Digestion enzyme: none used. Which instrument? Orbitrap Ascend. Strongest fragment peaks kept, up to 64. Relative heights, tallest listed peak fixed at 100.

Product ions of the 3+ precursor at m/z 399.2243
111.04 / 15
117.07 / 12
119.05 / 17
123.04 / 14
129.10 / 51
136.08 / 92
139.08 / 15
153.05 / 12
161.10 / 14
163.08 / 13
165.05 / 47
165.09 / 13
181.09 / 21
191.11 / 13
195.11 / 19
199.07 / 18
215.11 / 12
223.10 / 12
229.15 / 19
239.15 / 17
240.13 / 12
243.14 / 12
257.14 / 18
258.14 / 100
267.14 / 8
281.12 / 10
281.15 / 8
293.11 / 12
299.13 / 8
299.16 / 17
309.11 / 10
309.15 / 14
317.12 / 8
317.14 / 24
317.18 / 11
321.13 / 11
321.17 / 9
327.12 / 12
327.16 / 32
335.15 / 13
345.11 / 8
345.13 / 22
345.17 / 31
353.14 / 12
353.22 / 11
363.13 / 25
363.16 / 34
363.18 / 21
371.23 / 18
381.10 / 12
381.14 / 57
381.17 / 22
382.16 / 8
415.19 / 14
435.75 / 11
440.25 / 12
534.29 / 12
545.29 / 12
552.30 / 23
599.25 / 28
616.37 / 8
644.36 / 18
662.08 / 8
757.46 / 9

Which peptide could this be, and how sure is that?
KELSSVKLEY, 99%

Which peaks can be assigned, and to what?
552.30 = y4; 534.29 = y9++; 258.14 = b2; 371.23 = b3; 545.29 = b5; 644.36 = b6; 293.11 = y2-H2O; 240.13 = b2-H2O; 353.22 = b3-H2O; 440.25 = b4-H2O; 616.37 = a6; 136.08 = imm(Y)

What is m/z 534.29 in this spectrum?
The ion at m/z 534.29 is y9++, corresponding to the last 9 residues (ELSSVKLEY), charge 2+.

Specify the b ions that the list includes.
b2, b3, b5 and b6.

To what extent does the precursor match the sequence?
Against the calculated m/z of 399.2238, the error is +1.2 ppm.